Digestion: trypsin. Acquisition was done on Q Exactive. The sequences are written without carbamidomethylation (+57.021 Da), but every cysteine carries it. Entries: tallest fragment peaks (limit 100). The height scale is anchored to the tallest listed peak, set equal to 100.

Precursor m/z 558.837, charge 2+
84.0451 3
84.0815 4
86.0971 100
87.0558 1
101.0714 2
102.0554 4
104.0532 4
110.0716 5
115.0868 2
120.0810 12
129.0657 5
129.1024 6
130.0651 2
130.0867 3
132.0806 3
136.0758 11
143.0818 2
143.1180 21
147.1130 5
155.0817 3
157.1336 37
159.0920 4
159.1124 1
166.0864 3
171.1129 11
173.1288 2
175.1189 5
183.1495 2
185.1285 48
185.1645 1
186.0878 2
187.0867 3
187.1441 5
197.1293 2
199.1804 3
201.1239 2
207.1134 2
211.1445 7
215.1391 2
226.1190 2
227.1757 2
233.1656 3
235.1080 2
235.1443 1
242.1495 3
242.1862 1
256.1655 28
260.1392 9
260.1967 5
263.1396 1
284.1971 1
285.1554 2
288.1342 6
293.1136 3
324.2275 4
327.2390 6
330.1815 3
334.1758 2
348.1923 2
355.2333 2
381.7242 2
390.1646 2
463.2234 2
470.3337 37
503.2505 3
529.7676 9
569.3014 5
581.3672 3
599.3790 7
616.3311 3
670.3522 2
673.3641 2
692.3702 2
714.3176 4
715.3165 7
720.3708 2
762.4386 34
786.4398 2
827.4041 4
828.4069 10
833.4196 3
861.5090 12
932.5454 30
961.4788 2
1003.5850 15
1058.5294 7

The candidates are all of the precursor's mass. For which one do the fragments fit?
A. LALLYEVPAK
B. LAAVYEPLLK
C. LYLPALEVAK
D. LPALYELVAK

Result: B, LAAVYEPLLK. Matched b and y ions per candidate: 4 for A, 12 for B, 2 for C and 3 for D.

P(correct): 0.99
Ions assigned:
immonium E-H2O: 84.0451
immonium K-NH3: 84.0815
immonium L/I: 86.0971
immonium E: 102.0554
int. AA-CO: 115.0868
y1-H2O: 129.1024
y1-NH3: 130.0867
immonium Y: 136.0758
int. AA: 143.0818
int. AV-CO: 143.1180
y1: 147.1130
a2: 157.1336
int. AV: 171.1129
int. PL-CO: 183.1495
b2: 185.1285
int. LL-CO: 199.1804
int. PL: 211.1445
int. LL: 227.1757
int. VY-CO: 235.1443
int. AAV: 242.1495
y2-H2O: 242.1862
b3: 256.1655
y2: 260.1967
int. VY: 263.1396
int. YE: 293.1136
int. PLL: 324.2275
a4: 327.2390
int. AVY: 334.1758
b4: 355.2333
y6²⁺: 381.7242
int. YEP: 390.1646
y4: 470.3337
int. YEPL: 503.2505
y5-H2O: 581.3672
y5: 599.3790
y6: 762.4386
y7: 861.5090
y8: 932.5454
y9: 1003.5850